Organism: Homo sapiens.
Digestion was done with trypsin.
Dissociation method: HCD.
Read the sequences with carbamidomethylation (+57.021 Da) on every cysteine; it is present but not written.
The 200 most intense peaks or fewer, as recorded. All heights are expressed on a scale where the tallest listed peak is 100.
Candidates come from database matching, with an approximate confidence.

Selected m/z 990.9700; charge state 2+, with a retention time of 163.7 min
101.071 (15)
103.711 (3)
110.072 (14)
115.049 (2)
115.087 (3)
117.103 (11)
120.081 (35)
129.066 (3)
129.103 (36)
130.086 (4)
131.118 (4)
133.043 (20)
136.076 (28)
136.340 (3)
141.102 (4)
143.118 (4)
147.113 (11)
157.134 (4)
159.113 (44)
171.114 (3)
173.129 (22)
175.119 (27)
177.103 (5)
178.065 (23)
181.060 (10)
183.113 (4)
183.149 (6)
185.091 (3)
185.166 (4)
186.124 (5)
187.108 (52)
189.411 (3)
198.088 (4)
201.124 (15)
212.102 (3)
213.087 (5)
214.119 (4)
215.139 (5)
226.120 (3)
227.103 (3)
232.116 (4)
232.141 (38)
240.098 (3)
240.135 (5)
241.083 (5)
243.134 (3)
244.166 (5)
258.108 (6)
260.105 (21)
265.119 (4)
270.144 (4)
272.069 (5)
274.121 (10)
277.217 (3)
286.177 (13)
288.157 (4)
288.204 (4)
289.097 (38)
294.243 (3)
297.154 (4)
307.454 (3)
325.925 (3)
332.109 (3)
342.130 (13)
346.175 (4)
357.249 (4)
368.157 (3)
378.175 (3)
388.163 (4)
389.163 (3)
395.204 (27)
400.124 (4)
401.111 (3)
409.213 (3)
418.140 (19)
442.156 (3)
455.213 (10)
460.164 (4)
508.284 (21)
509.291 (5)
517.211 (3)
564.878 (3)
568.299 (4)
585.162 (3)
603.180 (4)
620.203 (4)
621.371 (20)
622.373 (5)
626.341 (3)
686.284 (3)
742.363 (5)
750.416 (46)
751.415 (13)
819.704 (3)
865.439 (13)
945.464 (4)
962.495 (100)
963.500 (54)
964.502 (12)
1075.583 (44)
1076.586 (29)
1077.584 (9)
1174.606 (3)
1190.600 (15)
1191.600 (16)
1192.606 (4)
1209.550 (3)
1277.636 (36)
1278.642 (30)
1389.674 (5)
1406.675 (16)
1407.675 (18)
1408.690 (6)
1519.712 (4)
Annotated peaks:
175.119 → y1
232.141 → y2
395.204 → y3
508.284 → y4
621.371 → y5
750.416 → y6
865.439 → y7
962.495 → y8
1075.583 → y9
1190.600 → y10
1277.636 → y11
1406.675 → y12
187.108 → b2
286.177 → b3
378.175 → y3-NH3
945.464 → y8-NH3
686.284 → b6-NH3
159.113 → a2
185.091 → int PD-CO
213.087 → int PD
215.139 → int EL-CO
240.098 → int QE-H2O
243.134 → int EL
258.108 → int QE
260.105 → int VC
289.097 → int CQ
332.109 → int ESD
342.130 → int PDE
388.163 → int VCQ
418.140 → int CQE
455.213 → int LPDE
460.164 → int QESD
517.211 → int VCQE
568.299 → int PDELL
101.071 → imm. Q
133.043 → imm. C(cam)
136.076 → imm. Y
509.291 → y4 iso1
622.373 → y5 iso1
751.415 → y6 iso1
963.500 → y8 iso1
964.502 → y8 iso2
1076.586 → y9 iso1
1077.584 → y9 iso2
1191.600 → y10 iso1
1192.606 → y10 iso2
1278.642 → y11 iso1
1407.675 → y12 iso1
1408.690 → y12 iso2
Likeliest peptide: SVVCQESDLPDELLYGR at M+1 [more likely than not]; SVVCQ(+0.98)ESDLPDELLYGR [less likely]
From protein: LanC-like protein 2 (LANCL2, Q9NS86)